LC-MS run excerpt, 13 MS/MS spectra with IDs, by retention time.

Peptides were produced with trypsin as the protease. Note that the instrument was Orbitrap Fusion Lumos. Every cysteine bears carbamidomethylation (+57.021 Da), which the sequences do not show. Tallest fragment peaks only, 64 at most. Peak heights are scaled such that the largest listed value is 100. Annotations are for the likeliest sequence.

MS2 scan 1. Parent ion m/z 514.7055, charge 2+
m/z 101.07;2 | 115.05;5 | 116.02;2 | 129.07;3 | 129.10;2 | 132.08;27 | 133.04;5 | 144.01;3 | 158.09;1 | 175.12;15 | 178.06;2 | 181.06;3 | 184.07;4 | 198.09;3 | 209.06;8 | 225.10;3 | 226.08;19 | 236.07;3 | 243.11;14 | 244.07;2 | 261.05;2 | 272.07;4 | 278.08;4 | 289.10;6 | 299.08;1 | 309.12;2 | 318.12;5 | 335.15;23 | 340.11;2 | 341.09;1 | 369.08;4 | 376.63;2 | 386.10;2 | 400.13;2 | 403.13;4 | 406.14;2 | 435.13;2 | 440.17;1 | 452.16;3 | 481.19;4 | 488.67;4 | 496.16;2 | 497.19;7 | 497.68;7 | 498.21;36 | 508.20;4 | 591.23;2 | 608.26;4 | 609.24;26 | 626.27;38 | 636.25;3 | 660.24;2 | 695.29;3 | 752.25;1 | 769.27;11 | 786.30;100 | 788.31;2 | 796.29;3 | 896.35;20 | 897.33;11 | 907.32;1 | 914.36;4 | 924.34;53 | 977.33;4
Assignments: y5 786.30, y4 626.27, y3 498.21, y4-NH3 609.24, y2 335.15, b2-NH3 226.08, y1 175.12, b2 243.11, y6-NH3 897.33, y5-NH3 769.27, QC internal 289.10, immonium C(cam) 133.04, y2-NH3 318.12, b3 403.13, y3-NH3 481.19, y4-H2O 608.26, y6 914.36, b2-H2O 225.10, CQY internal 452.16, immonium Q 101.07, y1-NH3 158.09
Best hit: NQCQYCR
Probability correct: 0.99

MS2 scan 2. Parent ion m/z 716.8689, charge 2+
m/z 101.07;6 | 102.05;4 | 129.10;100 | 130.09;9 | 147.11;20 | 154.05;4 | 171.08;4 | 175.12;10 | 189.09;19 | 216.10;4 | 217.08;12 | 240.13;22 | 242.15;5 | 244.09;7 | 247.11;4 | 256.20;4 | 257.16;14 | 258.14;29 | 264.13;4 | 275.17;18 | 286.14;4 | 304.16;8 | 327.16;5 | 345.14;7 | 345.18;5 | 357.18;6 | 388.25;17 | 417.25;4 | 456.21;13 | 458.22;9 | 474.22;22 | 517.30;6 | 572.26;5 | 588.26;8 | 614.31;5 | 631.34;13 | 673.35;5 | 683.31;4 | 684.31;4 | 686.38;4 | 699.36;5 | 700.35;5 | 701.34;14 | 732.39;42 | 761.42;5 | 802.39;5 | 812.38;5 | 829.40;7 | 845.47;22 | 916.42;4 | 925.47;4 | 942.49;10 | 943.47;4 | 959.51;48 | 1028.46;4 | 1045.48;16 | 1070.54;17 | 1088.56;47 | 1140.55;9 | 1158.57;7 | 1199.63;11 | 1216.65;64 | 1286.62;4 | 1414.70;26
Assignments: y1-H2O 129.10, y10 1216.65, y8 959.51, y9 1088.56, y6 732.39, y2-NH3 258.14, b4 474.22, y7 845.47, y1 147.11, a2 189.09, y2 275.17, y3 388.25, y9-H2O 1070.54, b9 1045.48, b6 701.34, y2-H2O 257.16, y5 631.34, b4-H2O 456.21, b2 217.08, y10-NH3 1199.63, y8-NH3 942.49, y1-NH3 130.09, ENLT internal 458.22, b10-H2O 1140.55, b5 588.26, b10 1158.57, EN internal 244.09, immonium Q 101.07, y4 517.30, ENL internal 357.18, LQ internal 242.15, b3-H2O 327.16, y11++ 673.35, b7 802.39, y5-NH3 614.31, TN internal 216.10, b9-NH3 1028.46, b11 1286.62, immonium E 102.05
Best hit: SEKENLTNELQK
Probability correct: 0.99

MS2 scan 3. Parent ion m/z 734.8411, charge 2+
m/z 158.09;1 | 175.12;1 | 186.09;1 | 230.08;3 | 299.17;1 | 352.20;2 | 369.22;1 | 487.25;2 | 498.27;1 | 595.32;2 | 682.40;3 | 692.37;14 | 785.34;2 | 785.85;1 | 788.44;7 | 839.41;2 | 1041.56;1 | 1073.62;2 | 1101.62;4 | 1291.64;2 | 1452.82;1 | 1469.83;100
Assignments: y6 692.37, y5 595.32, y7 839.41, y4 498.27, a2 158.09, y1 175.12, b2 186.09
Best hit: NADSELM(ox)PPPPER
Probability correct: 0.90

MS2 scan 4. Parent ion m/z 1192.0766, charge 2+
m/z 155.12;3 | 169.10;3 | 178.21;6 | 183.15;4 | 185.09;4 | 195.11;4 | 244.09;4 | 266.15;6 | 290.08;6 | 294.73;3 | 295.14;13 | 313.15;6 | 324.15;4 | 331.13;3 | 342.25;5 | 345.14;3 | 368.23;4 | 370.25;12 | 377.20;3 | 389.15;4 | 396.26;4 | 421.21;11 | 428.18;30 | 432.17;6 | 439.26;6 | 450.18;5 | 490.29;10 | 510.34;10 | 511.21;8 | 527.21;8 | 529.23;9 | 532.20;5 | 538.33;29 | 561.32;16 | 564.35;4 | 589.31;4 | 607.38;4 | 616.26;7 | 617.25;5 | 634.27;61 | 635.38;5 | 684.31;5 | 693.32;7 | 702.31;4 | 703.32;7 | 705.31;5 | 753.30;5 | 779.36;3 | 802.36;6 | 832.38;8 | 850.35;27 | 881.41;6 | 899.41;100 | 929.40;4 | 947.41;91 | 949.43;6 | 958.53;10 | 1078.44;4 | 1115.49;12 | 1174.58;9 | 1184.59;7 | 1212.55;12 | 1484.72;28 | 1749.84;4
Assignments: y9 899.41, y6 634.27, PSQD internal 428.18, b6 538.33, b15 1484.72, PSQ-H2O internal 295.14, b4 370.25, PPPE internal 421.21, a6 510.34, b10 958.53, PSQDT internal 529.23, PEGQD internal 527.21, y6-H2O 616.26, PSQ internal 313.15, PAP internal 266.15, y8 802.36, y9-H2O 881.41, y4-H2O 432.17, b7 635.38, y7 705.31, y6-NH3 617.25, a4 342.25, y4 450.18, PPE internal 324.15, SQD internal 331.13, QDT internal 345.14
Best hit: KAAVPAPPPEPEGQDPPAPSQDTS
Probability correct: 0.90

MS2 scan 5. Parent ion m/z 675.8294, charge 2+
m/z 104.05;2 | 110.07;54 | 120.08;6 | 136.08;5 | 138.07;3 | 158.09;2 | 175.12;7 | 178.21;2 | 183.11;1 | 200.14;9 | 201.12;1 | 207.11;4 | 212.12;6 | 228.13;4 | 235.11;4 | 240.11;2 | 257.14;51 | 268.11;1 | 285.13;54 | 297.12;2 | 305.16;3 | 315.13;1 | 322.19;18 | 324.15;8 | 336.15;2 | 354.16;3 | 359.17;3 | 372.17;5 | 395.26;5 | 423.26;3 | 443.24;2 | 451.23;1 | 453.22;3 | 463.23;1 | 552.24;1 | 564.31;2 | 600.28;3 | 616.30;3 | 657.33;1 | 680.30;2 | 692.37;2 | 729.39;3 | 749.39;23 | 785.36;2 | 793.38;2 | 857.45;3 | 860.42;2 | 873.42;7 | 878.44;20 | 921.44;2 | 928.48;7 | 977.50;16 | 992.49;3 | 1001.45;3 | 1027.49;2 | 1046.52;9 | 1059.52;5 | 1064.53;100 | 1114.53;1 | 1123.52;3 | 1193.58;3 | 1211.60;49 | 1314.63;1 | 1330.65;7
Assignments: a2 200.14, y8-CH4SO 928.48, y1 175.12, y9-CH4SO 1059.52, b2 228.13, y7-CH4SO 857.45, y8 992.49, b3 359.17, y6-CH4SO 729.39, y9 1123.52, y7 921.44, y6 793.38, y5 680.30, y1-NH3 158.09, immonium M 104.05, y4 552.24
Best hit: NLMAQLQETM(ox)R
Probability correct: 0.90

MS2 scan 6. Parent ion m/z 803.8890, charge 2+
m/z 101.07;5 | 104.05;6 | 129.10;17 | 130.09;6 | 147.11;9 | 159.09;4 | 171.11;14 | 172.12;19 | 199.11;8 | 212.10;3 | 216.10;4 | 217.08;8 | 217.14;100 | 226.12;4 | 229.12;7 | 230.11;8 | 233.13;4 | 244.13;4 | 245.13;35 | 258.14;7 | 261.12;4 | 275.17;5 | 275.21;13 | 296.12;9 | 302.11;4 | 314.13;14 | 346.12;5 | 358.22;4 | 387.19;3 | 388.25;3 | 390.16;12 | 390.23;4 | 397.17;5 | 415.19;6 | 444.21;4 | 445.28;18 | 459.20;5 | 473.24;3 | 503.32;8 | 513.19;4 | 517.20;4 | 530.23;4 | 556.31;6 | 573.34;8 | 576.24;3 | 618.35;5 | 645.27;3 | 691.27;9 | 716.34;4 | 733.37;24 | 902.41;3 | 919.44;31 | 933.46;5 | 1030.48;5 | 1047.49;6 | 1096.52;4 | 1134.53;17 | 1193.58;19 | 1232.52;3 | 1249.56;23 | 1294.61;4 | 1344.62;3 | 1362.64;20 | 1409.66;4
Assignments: a2 217.14, b2 245.13, y7 919.44, y6 733.37, y10 1249.56, y11 1362.64, y4 445.28, y1-H2O 129.10, y9 1134.53, GL internal 171.11, y1 147.11, y5 573.34, y2-NH3 258.14, LD internal 229.12, y5-NH3 556.31, immonium M 104.05, y1-NH3 130.09, y2 275.17, CQG internal 346.12, y8-NH3 1030.48, immonium Q 101.07, SQ internal 216.10, DSQW internal 517.20, LDSQ internal 444.21, immonium W 159.09, b3 358.22, y6-NH3 716.34, y3 388.25, y7-NH3 902.41, y11-H2O 1344.62, b4 473.24, y10-NH3 1232.52
Best hit: MILDSQWCQGLQK
Probability correct: 0.99

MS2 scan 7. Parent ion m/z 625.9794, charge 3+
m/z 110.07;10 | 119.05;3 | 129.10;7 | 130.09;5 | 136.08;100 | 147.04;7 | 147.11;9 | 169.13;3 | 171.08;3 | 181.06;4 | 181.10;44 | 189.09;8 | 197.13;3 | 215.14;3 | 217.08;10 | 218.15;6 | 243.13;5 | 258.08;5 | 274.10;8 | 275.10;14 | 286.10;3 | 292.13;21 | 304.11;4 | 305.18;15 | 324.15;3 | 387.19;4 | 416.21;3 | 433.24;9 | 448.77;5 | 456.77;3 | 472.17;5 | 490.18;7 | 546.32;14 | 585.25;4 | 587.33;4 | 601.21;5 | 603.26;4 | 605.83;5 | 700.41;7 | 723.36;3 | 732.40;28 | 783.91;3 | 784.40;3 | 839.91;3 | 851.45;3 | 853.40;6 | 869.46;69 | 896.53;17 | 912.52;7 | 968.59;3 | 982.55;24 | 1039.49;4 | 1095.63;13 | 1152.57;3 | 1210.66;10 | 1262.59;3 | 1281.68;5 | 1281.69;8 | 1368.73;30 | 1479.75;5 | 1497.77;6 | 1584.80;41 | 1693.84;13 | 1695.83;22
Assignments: immonium Y 136.08, y7 869.46, y14 1584.80, y12 1368.73, y6 732.40, y8 982.55, y15-NH3 1695.83, b2 292.13, y3 305.18, b2-NH3 275.10, y5 546.32, y9 1095.63, y10 1210.66, SE internal 217.08, immonium H 110.07, y1 147.11, y4 433.24, SE-CO internal 189.09, y11 1281.69, SAD internal 274.10, y1-H2O 129.10, y2 218.15, y13 1497.77, y1-NH3 130.09, y13-H2O 1479.75, y10++ 605.83, SES internal 304.11, SADL internal 387.19, y7-H2O 851.45, SES-H2O internal 286.10, y4-NH3 416.21, HW internal 324.15, y14-H2O++ 783.91
Best hit: YQSESADLIHWLQSAK
Probability correct: 0.99

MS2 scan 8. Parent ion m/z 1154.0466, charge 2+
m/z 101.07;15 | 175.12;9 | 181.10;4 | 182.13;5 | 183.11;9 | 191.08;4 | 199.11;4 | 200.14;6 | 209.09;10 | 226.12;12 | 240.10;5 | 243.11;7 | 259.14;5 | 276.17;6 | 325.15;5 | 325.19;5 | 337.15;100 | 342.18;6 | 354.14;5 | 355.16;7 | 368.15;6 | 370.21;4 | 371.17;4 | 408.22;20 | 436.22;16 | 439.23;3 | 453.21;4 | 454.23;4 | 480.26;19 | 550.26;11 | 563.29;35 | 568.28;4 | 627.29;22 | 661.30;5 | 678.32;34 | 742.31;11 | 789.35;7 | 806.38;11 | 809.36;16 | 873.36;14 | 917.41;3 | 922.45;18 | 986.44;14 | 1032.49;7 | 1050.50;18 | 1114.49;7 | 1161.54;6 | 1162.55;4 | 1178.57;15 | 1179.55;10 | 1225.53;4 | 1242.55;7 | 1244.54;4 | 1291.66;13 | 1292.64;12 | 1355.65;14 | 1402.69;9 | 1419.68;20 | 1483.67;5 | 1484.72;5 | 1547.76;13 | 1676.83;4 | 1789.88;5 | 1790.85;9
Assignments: b3-H2O 337.15, y5-CH4SO 563.29, y11++ 678.32, y5 627.29, y4 480.26, y9-CH4SO 1050.50, b4-H2O 436.22, y7-CH4SO 809.36, immonium Q 101.07, y7 873.36, y11 1355.65, y8 986.44, b13-H2O 1547.76, PQ internal 226.12, y6 742.31, y13++ 806.38, b5-H2O 550.26, b2-H2O 209.09, y1 175.12, y17-NH3++ 1032.49, y10 1242.55, NQ internal 243.11, y9 1114.49, b3 355.16, QVN internal 342.18, y2 276.17, y2-NH3 259.14, PQV internal 325.19, NQQ internal 371.17, a2 199.11, QQL internal 370.21, b4 454.23, b5 568.28, y10-NH3 1225.53
Best hit: EPQVNQQQLQQLMDM(ox)GFTR
Probability correct: 0.99

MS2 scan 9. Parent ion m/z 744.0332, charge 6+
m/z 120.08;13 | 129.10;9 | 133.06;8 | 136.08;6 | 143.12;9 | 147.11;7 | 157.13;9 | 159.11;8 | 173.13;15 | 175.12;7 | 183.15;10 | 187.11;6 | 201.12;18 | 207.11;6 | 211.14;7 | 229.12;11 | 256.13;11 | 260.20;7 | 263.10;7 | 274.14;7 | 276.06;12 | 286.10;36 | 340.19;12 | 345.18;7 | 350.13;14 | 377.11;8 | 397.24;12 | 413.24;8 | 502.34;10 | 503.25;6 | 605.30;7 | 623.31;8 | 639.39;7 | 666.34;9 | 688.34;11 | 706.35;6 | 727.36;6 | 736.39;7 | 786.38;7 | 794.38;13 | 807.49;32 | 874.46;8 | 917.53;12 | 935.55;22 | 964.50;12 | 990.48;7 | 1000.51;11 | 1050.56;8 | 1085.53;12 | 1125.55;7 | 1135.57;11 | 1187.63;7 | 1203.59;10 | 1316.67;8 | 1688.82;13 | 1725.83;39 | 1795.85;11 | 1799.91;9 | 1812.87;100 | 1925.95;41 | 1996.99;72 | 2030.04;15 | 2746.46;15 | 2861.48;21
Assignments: y16 1812.87, y18 1996.99, y17 1925.95, y15 1725.83, y7 807.49, y8 935.55, IS internal 201.12, IS-CO internal 173.13, SFD internal 350.13, immonium F 120.08, b2 276.06, PIE internal 340.19, y8-H2O 917.53, SSV-H2O internal 256.13, DL internal 229.12, y16-NH3 1795.85, y21++ 1135.57, PI-CO internal 183.15, y4 502.34, y18+++ 666.34, y11 1316.67, SV-CO internal 159.11, PKPDGQ internal 623.31, y9 1050.56, b3 377.11, SSVA internal 345.18, y1 175.12, SSV internal 274.14, y18-NH3++ 990.48, y10 1187.63, FD internal 263.10, PI internal 211.14, y5 639.39, immonium Y 136.08, SV internal 187.11, PIEY internal 503.25, y12++ 727.36
Best hit: DCTPIEYPKPDGQISFDLLSSVALSGTNHEHDQPAHLTLR
Probability correct: 0.90

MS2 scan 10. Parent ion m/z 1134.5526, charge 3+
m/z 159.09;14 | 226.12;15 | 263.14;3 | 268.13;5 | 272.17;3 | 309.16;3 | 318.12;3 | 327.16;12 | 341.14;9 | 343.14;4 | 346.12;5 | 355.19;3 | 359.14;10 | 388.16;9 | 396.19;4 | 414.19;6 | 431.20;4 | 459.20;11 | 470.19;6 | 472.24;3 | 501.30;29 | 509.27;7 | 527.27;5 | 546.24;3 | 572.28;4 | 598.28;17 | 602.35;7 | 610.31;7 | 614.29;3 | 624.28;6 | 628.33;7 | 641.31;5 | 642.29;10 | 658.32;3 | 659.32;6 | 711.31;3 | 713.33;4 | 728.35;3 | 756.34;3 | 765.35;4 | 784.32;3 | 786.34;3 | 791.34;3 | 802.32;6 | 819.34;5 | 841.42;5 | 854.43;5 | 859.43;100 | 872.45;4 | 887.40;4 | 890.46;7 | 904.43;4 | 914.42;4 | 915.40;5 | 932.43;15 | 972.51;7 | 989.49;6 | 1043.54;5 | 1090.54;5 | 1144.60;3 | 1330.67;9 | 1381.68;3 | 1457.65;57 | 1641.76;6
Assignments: y8 859.43, y5 501.30, PQDEK internal 598.28, immonium W 159.09, PCT internal 359.14, y13 1330.67, PQD internal 341.14, y6 602.35, y9 972.51, PQDE internal 470.19, b15 1641.76, y8-H2O 841.42, y10 1043.54, y11 1144.60, LDMW internal 546.24, EKP internal 355.19
Best hit: IAPQDEKPTTNSMLDMWIGETAIPCTPSVAK
Probability correct: 0.90

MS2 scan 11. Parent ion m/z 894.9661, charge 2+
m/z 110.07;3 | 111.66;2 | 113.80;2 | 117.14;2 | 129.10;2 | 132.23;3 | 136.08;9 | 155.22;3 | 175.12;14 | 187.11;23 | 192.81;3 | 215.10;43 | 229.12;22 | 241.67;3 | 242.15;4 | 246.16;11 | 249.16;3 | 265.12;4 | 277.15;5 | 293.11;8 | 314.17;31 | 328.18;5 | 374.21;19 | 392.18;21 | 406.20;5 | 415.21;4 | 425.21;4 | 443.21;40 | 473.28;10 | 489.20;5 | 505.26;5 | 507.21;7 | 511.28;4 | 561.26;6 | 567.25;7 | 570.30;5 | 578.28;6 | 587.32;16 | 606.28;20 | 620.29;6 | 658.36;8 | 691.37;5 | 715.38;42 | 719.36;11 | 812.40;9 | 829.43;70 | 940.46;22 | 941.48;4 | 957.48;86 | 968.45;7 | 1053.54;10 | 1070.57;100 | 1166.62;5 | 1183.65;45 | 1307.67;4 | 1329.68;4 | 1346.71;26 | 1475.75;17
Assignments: y10 1070.57, y9 957.48, y8 829.43, y11 1183.65, b2 215.10, y7 715.38, b4 443.21, b3 314.17, y12 1346.71, a2 187.11, y9-NH3 940.46, VE internal 229.12, VEY internal 392.18, b5 606.28, y3 374.21, y13 1475.75, y1 175.12, y2 246.16, b6 719.36, y10-NH3 1053.54, y4 473.28, immonium Y 136.08, y8-NH3 812.40, EY internal 293.11, y6 658.36, a5 578.28, YL internal 277.15, y11-NH3 1166.62, y5-NH3 570.30, EYL internal 406.20, VEYL internal 505.26, a6 691.37, VVE internal 328.18, y12-NH3 1329.68, y8++ 415.21, EY-CO internal 265.12, LQ internal 242.15, YL-CO internal 249.16
Best hit: DVVEYLLQNGANVQAR
Probability correct: 0.99

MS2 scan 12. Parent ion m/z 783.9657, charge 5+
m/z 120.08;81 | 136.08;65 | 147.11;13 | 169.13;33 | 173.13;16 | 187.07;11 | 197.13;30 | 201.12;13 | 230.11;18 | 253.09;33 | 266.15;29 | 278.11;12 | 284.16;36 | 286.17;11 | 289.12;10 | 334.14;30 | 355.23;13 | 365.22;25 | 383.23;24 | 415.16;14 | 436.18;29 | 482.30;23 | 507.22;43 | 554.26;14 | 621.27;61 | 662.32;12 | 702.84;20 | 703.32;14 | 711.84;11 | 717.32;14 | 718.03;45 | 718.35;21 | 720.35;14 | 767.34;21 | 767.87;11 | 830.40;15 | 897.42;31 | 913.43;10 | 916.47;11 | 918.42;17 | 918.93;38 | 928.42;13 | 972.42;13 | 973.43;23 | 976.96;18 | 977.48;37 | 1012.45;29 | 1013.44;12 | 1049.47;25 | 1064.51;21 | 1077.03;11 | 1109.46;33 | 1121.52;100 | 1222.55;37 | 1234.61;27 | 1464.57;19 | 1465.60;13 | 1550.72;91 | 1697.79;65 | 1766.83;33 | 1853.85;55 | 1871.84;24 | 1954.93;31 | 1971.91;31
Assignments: b13 1550.72, immonium F 120.08, immonium Y 136.08, b14 1697.79, y5 621.27, b16-H2O 1853.85, y4 507.22, b10 1222.55, SVP internal 284.16, b9 1109.46, b15-H2O 1766.83, VP-CO internal 169.13, b2 253.09, y7 897.42, DAF internal 334.14, VP internal 197.13, y3 436.18, y8 1012.45, SVP-H2O internal 266.15, SVPV internal 383.23, b16 1871.84, y17++ 973.43, PVSVV internal 482.30, b13-NH3++ 767.34, b12-H2O++ 702.84, y12 1464.57, TQ internal 230.11, b17-H2O++ 976.96, VT-CO internal 173.13, b12-NH3++ 703.32, y1 147.11, b8 972.42, VT internal 201.12, YN internal 278.11, b12++ 711.84, DA internal 187.07
Best hit: DHEKDAFEHIVTQFSSVPVSVVSDSYDIYNACEK
Probability correct: 0.90

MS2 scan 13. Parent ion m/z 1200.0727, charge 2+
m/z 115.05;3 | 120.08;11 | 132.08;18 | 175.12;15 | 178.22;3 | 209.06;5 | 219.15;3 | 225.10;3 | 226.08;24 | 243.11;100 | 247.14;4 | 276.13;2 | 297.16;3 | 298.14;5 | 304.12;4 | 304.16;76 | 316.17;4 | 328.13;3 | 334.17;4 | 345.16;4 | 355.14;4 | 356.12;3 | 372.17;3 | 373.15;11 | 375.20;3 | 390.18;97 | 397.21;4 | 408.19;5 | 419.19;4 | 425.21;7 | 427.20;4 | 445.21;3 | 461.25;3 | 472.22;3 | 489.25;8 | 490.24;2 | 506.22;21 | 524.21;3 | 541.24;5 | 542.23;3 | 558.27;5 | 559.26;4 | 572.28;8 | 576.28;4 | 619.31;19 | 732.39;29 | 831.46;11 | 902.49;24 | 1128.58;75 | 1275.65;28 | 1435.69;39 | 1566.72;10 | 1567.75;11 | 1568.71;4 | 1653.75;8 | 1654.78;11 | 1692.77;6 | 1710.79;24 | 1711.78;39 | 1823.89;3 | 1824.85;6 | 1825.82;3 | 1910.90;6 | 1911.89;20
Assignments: b2 243.11, b3 390.18, y2 304.16, y10 1128.58, y12 1435.69, y15 isotope 1711.78, y6 732.39, y11 1275.65, b2-NH3 226.08, y15 1710.79, y8 902.49, y4 506.22, y5 619.31, y1 175.12, y7 831.46, immonium F 120.08, b3-NH3 373.15, y13 1566.72, b4 489.25, y14 1653.75, y15-H2O 1692.77, y17 1910.90, PEA internal 298.14, b5-H2O 558.27, PEAV internal 397.21, b5-NH3 559.26, b5 576.28, FVS-H2O internal 316.17, y3 419.19, FVS internal 334.17, FV internal 247.14, b3-H2O 372.17, FV-CO internal 219.15, a4 461.25, b2-H2O 225.10, b4-NH3 472.22, QFV internal 375.20, QF internal 276.13
Best hit: NQFVSLGSMCFPEAVLLSDER
Probability correct: 0.99